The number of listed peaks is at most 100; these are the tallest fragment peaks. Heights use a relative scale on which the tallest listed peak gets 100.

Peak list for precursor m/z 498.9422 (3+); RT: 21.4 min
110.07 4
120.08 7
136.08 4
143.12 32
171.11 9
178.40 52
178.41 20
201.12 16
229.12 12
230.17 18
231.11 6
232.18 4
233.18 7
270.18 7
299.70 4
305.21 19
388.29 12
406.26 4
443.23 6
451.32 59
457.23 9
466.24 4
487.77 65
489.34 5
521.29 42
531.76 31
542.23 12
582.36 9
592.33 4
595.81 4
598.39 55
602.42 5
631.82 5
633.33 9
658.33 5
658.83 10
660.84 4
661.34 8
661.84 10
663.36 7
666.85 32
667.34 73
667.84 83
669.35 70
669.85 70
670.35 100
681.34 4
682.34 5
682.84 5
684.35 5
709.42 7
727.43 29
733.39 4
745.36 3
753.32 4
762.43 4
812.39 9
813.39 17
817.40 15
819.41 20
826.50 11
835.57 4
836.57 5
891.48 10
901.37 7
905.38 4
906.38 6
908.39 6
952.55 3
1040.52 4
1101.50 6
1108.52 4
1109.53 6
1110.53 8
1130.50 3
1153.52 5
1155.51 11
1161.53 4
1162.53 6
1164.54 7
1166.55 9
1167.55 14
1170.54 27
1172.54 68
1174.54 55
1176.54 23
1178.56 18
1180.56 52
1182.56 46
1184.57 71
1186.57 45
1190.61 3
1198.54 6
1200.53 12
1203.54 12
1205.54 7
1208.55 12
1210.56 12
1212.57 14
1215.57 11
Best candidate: [+304.2071]-TDAAVEMK[+304.2071] + a sodium ion in place of a proton (+21.982 Da) (site open) [0.40] / something else [0.60]
Precursor neutral mass: 1493.805 Da
Ion assignments:
- y1, 451.32
- y2, 582.36
- y3, 733.39
- y6++, 487.77
- b1, 406.26
- b2, 521.29
- b3, 592.33
- b4, 663.36
- b5, 762.43
- intact tag, 305.21

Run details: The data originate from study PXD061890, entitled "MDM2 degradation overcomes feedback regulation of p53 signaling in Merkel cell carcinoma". Sampled organism(s): Homo sapiens. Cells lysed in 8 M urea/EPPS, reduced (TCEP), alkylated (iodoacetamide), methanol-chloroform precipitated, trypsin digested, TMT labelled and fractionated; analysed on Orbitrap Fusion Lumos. The protein sample was treated with trypsin for digestion. How were the spectra acquired? On Orbitrap Fusion Lumos, using HCD.